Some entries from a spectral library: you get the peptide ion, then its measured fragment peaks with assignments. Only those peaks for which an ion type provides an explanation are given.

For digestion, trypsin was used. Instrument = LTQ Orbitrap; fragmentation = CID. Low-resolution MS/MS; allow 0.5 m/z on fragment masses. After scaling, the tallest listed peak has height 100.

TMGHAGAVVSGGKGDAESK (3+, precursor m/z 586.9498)
productMz = 205.1; height = 4; annotation = a2
productMz = 216.1; height = 4; annotation = y2-H2O
productMz = 234.2; height = 23; annotation = y2
productMz = 424.9; height = 4; annotation = y9²⁺
productMz = 427.3; height = 5; annotation = b4
productMz = 434.3; height = 14; annotation = y4
productMz = 435.3; height = 3; annotation = y4 isotope
productMz = 468.5; height = 7; annotation = y10²⁺
productMz = 490.8; height = 25; annotation = y16³⁺
productMz = 498.2; height = 30; annotation = b5
productMz = 499.3; height = 3; annotation = b5 isotope
productMz = 509.8; height = 61; annotation = y17³⁺
productMz = 517.9; height = 6; annotation = y11²⁺
productMz = 553.6; height = 17; annotation = y18³⁺
productMz = 577.3; height = 3; annotation = b13²⁺
productMz = 606.2; height = 10; annotation = y6
productMz = 626.4; height = 4; annotation = b7
productMz = 631.5; height = 37; annotation = y14²⁺
productMz = 663.6; height = 24; annotation = b15²⁺
productMz = 667.1; height = 48; annotation = y15²⁺
productMz = 707.4; height = 3; annotation = b8-H2O
productMz = 725.3; height = 13; annotation = b8
productMz = 735.6; height = 11; annotation = y16²⁺
productMz = 763.7; height = 100; annotation = y17²⁺ or b17²⁺
productMz = 791.4; height = 3; annotation = y8
productMz = 824.4; height = 14; annotation = b9
productMz = 825.4; height = 5; annotation = b9 isotope
productMz = 848.4; height = 6; annotation = y9
productMz = 911.4; height = 3; annotation = b10
productMz = 935.4; height = 10; annotation = y10
productMz = 936.4; height = 3; annotation = y10 isotope
productMz = 1034.4; height = 3; annotation = y11
Assignment confidence: fairly confident, 90%